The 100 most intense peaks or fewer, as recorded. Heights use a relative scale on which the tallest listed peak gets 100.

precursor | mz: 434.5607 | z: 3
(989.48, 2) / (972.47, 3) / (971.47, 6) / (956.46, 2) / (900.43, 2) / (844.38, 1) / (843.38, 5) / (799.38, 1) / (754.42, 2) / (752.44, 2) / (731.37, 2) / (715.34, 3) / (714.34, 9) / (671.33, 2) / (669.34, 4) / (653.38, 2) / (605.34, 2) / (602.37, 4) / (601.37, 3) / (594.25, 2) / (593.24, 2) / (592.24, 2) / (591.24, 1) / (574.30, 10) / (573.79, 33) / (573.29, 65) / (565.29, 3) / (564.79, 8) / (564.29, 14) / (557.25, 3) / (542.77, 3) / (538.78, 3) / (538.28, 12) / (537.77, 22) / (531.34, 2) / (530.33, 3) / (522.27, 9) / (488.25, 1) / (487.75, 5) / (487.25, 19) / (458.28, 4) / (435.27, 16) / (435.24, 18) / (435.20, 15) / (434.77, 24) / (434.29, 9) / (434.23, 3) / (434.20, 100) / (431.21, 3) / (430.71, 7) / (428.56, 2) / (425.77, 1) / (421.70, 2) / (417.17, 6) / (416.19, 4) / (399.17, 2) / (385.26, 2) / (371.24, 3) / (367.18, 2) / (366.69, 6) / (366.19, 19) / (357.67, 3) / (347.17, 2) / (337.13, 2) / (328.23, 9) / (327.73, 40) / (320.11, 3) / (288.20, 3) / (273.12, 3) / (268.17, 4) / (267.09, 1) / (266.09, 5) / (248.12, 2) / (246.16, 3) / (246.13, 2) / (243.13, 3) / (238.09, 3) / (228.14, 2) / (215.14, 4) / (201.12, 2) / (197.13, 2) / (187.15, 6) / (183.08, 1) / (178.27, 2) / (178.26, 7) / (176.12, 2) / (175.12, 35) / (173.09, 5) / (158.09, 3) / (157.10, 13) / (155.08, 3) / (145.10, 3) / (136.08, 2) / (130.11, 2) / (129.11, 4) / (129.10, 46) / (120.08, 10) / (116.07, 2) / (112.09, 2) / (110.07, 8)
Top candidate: GVATIEPMRGDR [99%]
Mods: none
Elemental formula: C53H92N18O18S
Calculated mass: 1300.6558 Da
Precursor error: +3.5 ppm
Intensity explained: 51%
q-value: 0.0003
Source protein: DNA gyrase subunit A (gyrA, Q2K8E2)
Position in protein: 219-230
Organism: Rhizobium etli
Measured neutral mass: 1300.660 Da
Order not shown by the fragments: G1-V2, P7-R9, G10-D11
Ion assignments: {"175.12": "y1", "347.17": "y3", "731.37": "y6", "366.19": "y6²⁺", "430.71": "y7²⁺", "487.25": "y8²⁺", "537.77": "y9²⁺", "573.29": "y10²⁺", "157.10": "b2", "228.14": "b3", "564.29": "b11²⁺", "158.09": "y1-NH3", "273.12": "y2-NH3", "243.13": "y4-H2O²⁺", "714.34": "y6-NH3", "357.67": "y6-NH3²⁺", "843.38": "y7-NH3", "421.70": "y7-H2O²⁺", "956.46": "y8-NH3", "129.10": "a2", "428.56": "parent-H2O³⁺", "145.10": "AT-CO internal", "155.08": "AT-H2O internal", "173.09": "AT internal", "187.15": "TI-CO internal", "197.13": "TI-H2O internal", "215.14": "TI internal", "557.25": "PMRGD internal", "112.09": "imm(R-NH3)", "130.11": "a2+i", "176.12": "y1+i", "366.69": "y6²⁺+i", "431.21": "y7²⁺+i", "487.75": "y8²⁺+i", "488.25": "y8²⁺+2i", "538.28": "y9²⁺+i", "538.78": "y9²⁺+2i", "564.79": "b11²⁺+i", "565.29": "b11²⁺+2i", "573.79": "y10²⁺+i", "574.30": "y10²⁺+2i", "715.34": "y6-NH3+i", "844.38": "y7-NH3+i"}

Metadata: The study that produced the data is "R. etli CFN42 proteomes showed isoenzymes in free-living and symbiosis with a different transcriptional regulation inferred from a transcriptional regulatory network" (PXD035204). Organism of origin: Rhizobium etli CFN 42. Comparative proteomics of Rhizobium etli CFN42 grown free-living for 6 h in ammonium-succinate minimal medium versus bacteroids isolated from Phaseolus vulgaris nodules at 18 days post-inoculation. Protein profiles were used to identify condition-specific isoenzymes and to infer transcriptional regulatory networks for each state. Experimental condition: strain: CFN42; material: bacteroids from root nodules; setting: symbiosis with Phaseolus vulgaris; time: 18 days post-inoculation. The enzyme used for digestion was trypsin. Setup: LTQ, HCD.